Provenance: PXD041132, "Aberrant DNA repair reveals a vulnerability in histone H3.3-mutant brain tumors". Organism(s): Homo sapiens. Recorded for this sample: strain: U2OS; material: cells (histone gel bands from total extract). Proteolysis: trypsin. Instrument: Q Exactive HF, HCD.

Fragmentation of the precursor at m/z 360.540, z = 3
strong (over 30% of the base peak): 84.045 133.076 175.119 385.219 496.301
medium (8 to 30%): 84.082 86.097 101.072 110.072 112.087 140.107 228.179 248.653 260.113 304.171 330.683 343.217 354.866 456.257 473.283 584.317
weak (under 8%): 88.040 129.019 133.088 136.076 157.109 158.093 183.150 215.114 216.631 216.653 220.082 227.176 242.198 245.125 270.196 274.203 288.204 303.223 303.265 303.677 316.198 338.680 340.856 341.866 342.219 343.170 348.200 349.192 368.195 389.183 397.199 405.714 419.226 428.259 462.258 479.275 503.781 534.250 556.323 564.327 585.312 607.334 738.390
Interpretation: RIDAQHK(prop)R
Posterior probability: 90%
Mods: propionylation on K7; Calculated monoisotopic mass: 1078.5996 Da; Source protein: Propionyl-CoA carboxylase beta chain, mitochondrial (PCCB, P05166); Location: 54-61; Protein's organism: Homo sapiens; Neutral mass: 1078.598 Da; Order not shown by the fragments: H6-K7
Labelled peaks:
mz,ion
175.119,y1
496.301,y3
248.653,y3++
348.200,y5++
405.714,y6++
462.258,y7++
270.196,b2
385.219,b3
456.257,b4
584.317,b5
157.109,y1-H2O
158.093,y1-NH3
342.219,y2-NH3
479.275,y3-NH3
607.334,y4-NH3
304.171,y4-NH3++
397.199,y6-NH3++
368.195,b3-NH3
242.198,a2
556.323,a5
354.866,p-NH3+++
84.045,immonium Q-NH3
86.097,immonium L/I
88.040,immonium D
101.072,immonium Q
110.072,immonium H
112.087,immonium R-NH3